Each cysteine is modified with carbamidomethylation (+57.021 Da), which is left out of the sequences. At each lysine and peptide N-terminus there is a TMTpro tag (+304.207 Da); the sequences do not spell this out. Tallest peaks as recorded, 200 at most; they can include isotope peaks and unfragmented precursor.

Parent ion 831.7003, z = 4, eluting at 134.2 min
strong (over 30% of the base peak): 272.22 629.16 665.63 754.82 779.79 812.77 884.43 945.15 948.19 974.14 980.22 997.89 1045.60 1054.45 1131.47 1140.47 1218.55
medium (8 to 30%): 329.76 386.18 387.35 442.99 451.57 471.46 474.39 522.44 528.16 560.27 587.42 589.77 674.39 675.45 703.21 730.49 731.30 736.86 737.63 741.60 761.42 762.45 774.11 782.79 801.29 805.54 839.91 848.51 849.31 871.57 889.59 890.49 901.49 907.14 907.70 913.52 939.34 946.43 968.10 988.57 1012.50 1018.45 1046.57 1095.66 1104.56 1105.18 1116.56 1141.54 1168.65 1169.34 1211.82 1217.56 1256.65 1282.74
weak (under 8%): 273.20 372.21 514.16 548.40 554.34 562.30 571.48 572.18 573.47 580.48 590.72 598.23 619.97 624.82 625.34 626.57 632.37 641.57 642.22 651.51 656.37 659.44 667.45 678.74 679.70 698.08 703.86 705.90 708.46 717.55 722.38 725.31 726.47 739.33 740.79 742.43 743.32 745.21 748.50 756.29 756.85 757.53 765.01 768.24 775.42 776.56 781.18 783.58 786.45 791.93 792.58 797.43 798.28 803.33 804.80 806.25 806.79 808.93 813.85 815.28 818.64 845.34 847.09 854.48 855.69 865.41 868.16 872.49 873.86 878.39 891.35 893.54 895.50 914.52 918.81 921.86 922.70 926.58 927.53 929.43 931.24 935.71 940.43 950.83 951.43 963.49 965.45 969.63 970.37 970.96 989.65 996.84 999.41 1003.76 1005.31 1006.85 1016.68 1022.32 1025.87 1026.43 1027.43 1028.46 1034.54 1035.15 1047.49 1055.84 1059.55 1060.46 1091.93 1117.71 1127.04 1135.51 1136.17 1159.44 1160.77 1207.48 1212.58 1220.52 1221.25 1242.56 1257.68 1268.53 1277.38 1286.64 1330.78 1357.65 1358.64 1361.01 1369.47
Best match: SHEILGISDPQTLAQVLTAGVQSSLSDPR 99%
Modified residues: only the fixed ones | Formula: C137[13C]7H240N38[15N]2O49 | Mass error: +0.8 ppm | Intensity explained: 42% | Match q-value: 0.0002 | Taxon: Mus musculus | Residues the ladder does not order: S1-E3, S8-D9, P10-Q11, T12-L13, P28-R29
Peaks accounted for:
884.43: b5 or b14²⁺
997.89: b16²⁺
1054.45: b17²⁺
948.19: b15²⁺
1140.47: b19²⁺
629.16: b9²⁺
1045.60: y10
272.22: y2
779.79: y15²⁺
1218.55: b21²⁺
471.46: b6²⁺
848.51: b13²⁺
889.59: y8
387.35: y3
761.42: y7
1046.57: y10 iso1
528.16: b7²⁺
674.39: y6
442.99: b5²⁺
587.42: y5
741.60: b11²⁺
474.39: y4
1104.56: b18²⁺
1116.56: y11
988.57: y9
1095.66: b18-H2O²⁺
386.18: b4²⁺
1217.56: y12
1168.65: b20²⁺
762.45: y7 iso1
1256.65: b9
329.76: b3²⁺
890.49: y8 iso1
675.45: y6 iso1
1117.71: y11 iso1
989.65: y9 iso1
1330.78: y13
1257.68: b9 iso1

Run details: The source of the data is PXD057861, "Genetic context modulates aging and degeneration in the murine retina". Taxon: Mus musculus. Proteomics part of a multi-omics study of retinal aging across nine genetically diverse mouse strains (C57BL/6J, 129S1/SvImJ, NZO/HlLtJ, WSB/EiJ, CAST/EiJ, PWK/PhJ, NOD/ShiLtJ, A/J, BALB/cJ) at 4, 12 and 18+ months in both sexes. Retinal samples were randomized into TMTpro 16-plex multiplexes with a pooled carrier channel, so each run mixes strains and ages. Conditions of this sample: material: retina; mixed conditions: nine mouse strains at 4, 12 and 18 months, both sexes, plus pooled carrier channel. The protease used was trypsin. Instrument = Orbitrap Eclipse; fragmentation = CID. Low-resolution MS/MS; allow 0.5 m/z on fragment masses.